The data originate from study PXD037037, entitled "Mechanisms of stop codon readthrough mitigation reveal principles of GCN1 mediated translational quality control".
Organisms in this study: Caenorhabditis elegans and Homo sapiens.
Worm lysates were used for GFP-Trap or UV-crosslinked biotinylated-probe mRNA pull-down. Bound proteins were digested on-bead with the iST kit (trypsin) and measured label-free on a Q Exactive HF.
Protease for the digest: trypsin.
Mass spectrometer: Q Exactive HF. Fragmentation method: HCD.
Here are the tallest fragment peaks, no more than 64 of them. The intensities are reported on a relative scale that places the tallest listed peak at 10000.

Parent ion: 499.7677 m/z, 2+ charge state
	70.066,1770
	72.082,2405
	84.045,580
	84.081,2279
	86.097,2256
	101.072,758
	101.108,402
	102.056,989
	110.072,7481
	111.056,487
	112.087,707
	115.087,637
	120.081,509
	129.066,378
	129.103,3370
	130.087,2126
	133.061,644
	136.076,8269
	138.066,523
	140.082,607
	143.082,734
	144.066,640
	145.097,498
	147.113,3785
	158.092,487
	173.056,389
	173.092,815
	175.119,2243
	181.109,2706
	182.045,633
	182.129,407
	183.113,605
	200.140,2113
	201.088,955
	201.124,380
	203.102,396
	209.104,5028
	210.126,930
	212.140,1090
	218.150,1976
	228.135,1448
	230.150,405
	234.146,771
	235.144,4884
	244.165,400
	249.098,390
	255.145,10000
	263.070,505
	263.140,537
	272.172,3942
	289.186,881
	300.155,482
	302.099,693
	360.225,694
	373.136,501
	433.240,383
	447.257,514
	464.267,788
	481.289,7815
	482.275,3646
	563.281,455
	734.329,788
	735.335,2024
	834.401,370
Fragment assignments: nothing assigned
Rank 1: none found